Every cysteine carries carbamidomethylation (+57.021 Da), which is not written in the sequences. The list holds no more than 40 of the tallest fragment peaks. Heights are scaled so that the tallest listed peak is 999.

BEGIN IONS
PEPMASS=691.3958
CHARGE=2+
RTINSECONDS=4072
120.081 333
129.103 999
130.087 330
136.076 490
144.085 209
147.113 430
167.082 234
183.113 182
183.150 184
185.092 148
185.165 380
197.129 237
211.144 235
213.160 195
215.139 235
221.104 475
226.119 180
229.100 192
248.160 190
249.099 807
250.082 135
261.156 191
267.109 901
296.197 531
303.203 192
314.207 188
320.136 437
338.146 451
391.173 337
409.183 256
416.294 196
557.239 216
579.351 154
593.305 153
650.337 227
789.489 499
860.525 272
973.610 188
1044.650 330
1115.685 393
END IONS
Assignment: EHAALAPLYLGVK - 0.99
Theoretical neutral mass: 1380.7765 Da; Precursor mass error: +0.4 ppm; Share of listed intensity explained: 62%; Residues whose order the peaks leave open: E1-H2, P7-L8, Y9-L10, G11-V12
Annotated peaks: y1 = 147.113; y3 = 303.203; y5 = 579.351; y7 = 789.489; y8 = 860.525; y9 = 973.610; y10 = 1044.650; y11 = 1115.685; b2 = 267.109; b3 = 338.146; b4 = 409.183; b6 = 593.305; y1-H2O = 129.103; y1-NH3 = 130.087; b2-H2O = 249.099; b3-H2O = 320.136; b4-H2O = 391.173; internal-PL-CO = 183.150; internal-PL = 211.144; imm Y = 136.076

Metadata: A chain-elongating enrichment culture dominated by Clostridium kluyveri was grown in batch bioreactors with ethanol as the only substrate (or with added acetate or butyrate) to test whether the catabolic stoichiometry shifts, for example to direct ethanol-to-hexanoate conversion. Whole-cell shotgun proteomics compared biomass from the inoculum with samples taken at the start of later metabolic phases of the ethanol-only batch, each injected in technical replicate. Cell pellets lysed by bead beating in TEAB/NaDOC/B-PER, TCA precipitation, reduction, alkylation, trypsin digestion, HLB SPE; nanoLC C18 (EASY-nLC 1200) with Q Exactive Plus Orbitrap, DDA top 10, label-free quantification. The sample: organism: Clostridium kluyveri-dominated enrichment culture; material: cell pellet; medium: mineral medium. The enzyme used for digestion was trypsin. Which fragmentation method? HCD.